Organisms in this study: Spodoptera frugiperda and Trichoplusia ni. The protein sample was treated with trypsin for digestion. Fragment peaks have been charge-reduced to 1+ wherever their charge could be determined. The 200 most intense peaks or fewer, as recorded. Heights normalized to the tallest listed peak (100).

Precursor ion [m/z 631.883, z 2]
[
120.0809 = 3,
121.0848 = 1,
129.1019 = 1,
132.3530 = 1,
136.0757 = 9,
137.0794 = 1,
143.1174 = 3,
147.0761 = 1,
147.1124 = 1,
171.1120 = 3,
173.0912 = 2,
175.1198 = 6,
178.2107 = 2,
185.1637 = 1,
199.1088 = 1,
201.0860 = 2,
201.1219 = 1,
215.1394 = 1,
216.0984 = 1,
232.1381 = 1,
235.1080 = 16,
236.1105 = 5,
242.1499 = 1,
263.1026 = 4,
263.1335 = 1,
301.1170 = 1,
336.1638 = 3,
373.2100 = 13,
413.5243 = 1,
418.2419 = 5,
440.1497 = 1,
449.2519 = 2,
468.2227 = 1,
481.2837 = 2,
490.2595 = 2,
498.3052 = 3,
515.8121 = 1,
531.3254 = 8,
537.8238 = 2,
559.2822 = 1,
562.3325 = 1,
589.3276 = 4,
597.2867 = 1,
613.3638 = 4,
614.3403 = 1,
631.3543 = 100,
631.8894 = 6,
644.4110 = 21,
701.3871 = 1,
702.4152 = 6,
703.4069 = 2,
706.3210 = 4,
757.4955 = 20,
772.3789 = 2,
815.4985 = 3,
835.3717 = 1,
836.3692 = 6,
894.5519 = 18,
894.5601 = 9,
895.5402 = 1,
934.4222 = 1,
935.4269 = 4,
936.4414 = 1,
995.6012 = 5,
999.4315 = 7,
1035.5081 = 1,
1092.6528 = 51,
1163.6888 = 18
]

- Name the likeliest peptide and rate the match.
  #1 VAPTHLLLSVGR (0.99)

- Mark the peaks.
  1092.6528	y10
644.4110	y6
757.4955	y7
894.5519	y8
1163.6888	y11
531.3254	y5
175.1198	y1
995.6012	y9
418.2419	y4
143.1174	a2
498.3052	y9^2
171.1120	b2
537.8238	y10-H2O^2
449.2519	int(PTHL)
562.3325	int(PTHLL)
232.1381	y2
199.1088	int(PT)
201.1219	int(LS)

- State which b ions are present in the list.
  b2.

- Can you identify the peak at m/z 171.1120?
  That peak, m/z 171.1120, is b2: the first 2 residues (VA), charge 1+.

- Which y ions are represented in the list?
  y1, y2, y4, y5, y6, y7, y8, y9, y10 and y11.

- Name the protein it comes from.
  rRNA biogenesis protein RRP5 (LOC113504910, A0A7E5WR43, Trichoplusia ni), residues 444 to 455.